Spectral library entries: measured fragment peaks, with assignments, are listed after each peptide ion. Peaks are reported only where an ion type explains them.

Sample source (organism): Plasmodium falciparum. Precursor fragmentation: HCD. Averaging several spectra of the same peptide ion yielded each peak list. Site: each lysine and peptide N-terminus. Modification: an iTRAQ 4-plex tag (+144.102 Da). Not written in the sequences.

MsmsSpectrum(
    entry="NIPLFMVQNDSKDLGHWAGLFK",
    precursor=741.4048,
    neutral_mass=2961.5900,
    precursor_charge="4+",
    peakList={110.072: (46, "Imm-H"), 145.109: (18, "cleaved tag"), 159.092: (40, "Imm-W"), 183.150: (17, "internal IP-CO"), 200.140: (8, "internal VQ-CO"), 211.145: (18, "internal IP"), 228.135: (6, "internal VQ"), 259.153: (67, "b1"), 291.216: (54, "y1"), 344.242: (19, "a2"), 358.213: (20, "internal PLF"), 372.237: (75, "b2"), 438.284: (57, "y2"), 489.254: (9, "internal PLFM"), 501.786: (10, "y7²⁺"), 551.368: (17, "y3"), 582.375: (45, "b4"), 586.841: (9, "y9²⁺"), 588.318: (7, "internal PLFMV"), 608.390: (84, "y4"), 679.428: (100, "y5"), 700.040: (18, "b16³⁺"), 701.450: (10, "a5"), 729.444: (57, "b5"), 762.062: (7, "b17³⁺"), 794.419: (8, "y18³⁺"), 823.969: (17, "y12²⁺"), 860.487: (35, "b6"), 865.510: (43, "y6"), 881.480: (10, "y13²⁺"), 895.974: (19, "b13²⁺"), 938.500: (21, "y14²⁺"), 959.555: (9, "b7"), 981.026: (29, "b15²⁺"), 981.527: (39, "b15²⁺+i"), 994.023: (21, "y15-NH3²⁺"), 1049.556: (8, "b16²⁺"), 1050.057: (12, "b16²⁺+i"), 1052.070: (12, "y16²⁺"), 1059.581: (7, "y8"), 1117.588: (9, "y17²⁺")}
)
Probability: 99%

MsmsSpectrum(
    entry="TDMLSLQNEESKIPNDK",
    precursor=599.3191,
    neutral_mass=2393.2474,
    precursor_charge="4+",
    peakList={145.107: (21, "cleaved tag"), 173.128: (10, "internal LS-CO"), 201.123: (7, "internal LS"), 212.103: (8, "internal PN"), 216.098: (4, "internal NE-CO"), 226.082: (11, "internal NE-H2O"), 242.149: (5, "internal LQ"), 243.108: (5, "internal QN"), 244.092: (7, "internal NE"), 291.214: (95, "y1"), 300.659: (4, "y4-NH3²⁺"), 309.172: (17, "y4²⁺"), 361.184: (50, "b2"), 406.241: (16, "y2"), 464.228: (11, "a3"), 471.268: (7, "internal ESK-H2O"), 473.321: (6, "internal SKI"), 489.278: (8, "internal ESK"), 492.224: (58, "b3"), 501.813: (4, "y6²⁺"), 503.258: (6, "y3-NH3"), 520.284: (20, "y3"), 545.329: (20, "y7²⁺"), 577.313: (10, "a4"), 602.361: (5, "internal ESKI"), 605.308: (41, "b4"), 609.850: (16, "y8²⁺"), 617.337: (100, "y4"), 664.344: (4, "a5"), 665.362: (8, "y9-H2O²⁺"), 674.327: (88, "b5-H2O"), 692.340: (44, "b5"), 722.880: (7, "y10-NH3²⁺"), 730.424: (8, "y5"), 731.393: (20, "y10²⁺"), 786.910: (10, "y11-NH3²⁺"), 787.412: (26, "b6-H2O"), 805.425: (4, "b6"), 933.481: (4, "b7")}
)
Probability: 99%

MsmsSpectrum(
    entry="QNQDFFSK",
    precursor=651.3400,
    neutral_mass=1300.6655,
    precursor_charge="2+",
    peakList={145.109: (91, "cleaved tag"), 245.174: (14, "a1"), 273.169: (36, "b1"), 291.216: (100, "y1"), 378.249: (58, "y2"), 387.214: (11, "b2"), 515.272: (11, "b3"), 525.319: (30, "y3"), 613.274: (9, "b4-NH3"), 630.301: (37, "b4"), 642.341: (7, "precursor-H2O²⁺"), 642.833: (29, "precursor-NH3²⁺"), 672.389: (42, "y4"), 777.370: (11, "b5"), 787.417: (16, "y5"), 898.447: (6, "y6-NH3"), 915.476: (6, "y6"), 1029.519: (19, "y7")}
)
Probability: 99%